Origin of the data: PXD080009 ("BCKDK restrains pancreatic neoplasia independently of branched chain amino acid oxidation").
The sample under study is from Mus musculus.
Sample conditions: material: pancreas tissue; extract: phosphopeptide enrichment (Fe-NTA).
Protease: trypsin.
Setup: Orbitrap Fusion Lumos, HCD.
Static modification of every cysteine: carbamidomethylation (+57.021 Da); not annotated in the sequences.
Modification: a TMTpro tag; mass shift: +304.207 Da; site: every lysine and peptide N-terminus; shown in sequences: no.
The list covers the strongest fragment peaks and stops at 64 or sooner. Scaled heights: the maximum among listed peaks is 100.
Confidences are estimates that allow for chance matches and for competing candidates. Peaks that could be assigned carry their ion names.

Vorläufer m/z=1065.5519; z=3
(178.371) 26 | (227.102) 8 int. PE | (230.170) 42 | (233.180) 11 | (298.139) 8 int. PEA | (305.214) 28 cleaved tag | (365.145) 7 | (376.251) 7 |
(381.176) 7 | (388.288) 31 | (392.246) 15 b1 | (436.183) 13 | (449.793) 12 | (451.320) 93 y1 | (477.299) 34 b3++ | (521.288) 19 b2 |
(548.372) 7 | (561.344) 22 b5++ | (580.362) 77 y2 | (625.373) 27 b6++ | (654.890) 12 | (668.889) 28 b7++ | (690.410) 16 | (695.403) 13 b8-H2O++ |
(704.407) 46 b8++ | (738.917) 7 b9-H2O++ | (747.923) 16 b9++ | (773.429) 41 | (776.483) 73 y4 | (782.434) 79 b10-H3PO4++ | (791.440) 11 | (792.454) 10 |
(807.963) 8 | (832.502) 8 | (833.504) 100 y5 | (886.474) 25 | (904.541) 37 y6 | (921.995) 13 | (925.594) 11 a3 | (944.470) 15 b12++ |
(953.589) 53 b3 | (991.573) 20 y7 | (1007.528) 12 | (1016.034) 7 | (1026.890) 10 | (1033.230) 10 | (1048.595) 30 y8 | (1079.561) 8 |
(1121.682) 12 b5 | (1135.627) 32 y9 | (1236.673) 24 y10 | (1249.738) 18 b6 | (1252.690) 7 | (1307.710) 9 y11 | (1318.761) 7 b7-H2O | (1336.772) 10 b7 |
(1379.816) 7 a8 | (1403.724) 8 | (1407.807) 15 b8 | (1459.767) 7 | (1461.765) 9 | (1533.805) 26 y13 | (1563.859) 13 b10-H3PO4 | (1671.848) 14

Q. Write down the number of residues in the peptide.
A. Number of residues: 23.

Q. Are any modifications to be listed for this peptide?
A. Yes, the peptide is modified: phosphorylation on S10.

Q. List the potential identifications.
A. SEKPAQSASS(ph)PEATSGSAGPVEK
Certainty: high, 85%
Competing matches: SEKPAQSAS(ph)SPEATSGSAGPVEK (very low, 15%)
Too few site-determining ions to place the modification firmly.